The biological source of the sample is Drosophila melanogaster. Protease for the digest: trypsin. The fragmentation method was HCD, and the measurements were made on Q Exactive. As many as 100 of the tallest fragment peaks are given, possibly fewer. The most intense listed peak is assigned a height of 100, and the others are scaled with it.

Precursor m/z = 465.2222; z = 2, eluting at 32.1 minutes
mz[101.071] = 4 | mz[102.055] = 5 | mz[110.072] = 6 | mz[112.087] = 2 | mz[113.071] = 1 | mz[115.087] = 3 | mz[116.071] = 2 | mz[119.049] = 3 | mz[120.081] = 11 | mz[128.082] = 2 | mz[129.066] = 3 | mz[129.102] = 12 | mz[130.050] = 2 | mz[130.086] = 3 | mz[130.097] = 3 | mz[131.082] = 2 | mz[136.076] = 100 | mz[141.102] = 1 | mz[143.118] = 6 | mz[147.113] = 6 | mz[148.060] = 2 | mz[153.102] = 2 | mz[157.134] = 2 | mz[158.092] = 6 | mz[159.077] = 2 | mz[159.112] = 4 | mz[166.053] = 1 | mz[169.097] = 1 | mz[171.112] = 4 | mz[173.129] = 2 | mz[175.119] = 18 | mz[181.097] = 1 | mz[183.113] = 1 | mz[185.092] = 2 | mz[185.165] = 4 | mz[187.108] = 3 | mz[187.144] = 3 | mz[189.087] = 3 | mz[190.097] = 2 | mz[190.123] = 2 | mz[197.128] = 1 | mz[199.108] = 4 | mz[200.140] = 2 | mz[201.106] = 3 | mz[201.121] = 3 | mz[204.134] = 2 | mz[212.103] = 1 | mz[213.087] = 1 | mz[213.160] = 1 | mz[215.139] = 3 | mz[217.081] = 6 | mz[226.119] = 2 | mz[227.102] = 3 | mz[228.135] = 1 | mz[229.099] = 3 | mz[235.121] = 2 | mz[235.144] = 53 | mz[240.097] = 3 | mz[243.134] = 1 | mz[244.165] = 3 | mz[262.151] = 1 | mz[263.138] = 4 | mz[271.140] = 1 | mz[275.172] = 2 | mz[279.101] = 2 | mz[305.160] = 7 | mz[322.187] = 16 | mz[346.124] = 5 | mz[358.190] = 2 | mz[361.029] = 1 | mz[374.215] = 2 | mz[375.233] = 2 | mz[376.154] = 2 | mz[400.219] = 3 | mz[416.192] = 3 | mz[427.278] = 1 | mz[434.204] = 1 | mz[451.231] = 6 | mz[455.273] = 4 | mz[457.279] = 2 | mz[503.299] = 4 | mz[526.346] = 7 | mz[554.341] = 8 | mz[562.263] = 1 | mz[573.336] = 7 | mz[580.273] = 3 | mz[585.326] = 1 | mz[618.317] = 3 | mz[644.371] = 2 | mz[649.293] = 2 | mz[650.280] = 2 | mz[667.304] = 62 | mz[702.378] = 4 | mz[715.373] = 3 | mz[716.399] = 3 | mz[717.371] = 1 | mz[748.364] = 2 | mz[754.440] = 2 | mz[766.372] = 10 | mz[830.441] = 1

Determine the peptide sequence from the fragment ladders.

Precursor (2+) at m/z 465.2222: neutral mass 928.430 Da.

The y ladder begins at 19.018 (water plus a proton) and is read from the C-terminus:
y1 175.119: +156.101 = R
y2 322.187: +147.068 = F
y3 451.231: +129.044 = E
y4 580.273: +129.042 = E
y5 667.304: +87.031 = S
y6 766.372: +99.068 = V
Going from the last y ion to the whole peptide (MH+): 163.07 = Y

The match is YVSEEFR (calculated mass 928.429 Da).

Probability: 99%
Explained peaks: 102.055 (immonium E), 112.087 (immonium R-NH3), 120.081 (immonium F), 136.076 (immonium Y), 158.092 (y1-NH3+), 159.112 (int. VS-CO), 169.097 (int. VS-H2O), 175.119 (y1+), 187.108 (int. VS), 189.087 (int. SE-CO), 217.081 (int. SE), 235.144 (a2+), 263.138 (b2+), 305.160 (y2-NH3+), 322.187 (y2+), 346.124 (int. SEE), 434.204 (y3-NH3+), 451.231 (y3+), 562.263 (y4-H2O+), 580.273 (y4+), 649.293 (y5-H2O+), 650.280 (y5-NH3+), 667.304 (y5+), 748.364 (y6-H2O+), 766.372 (y6+)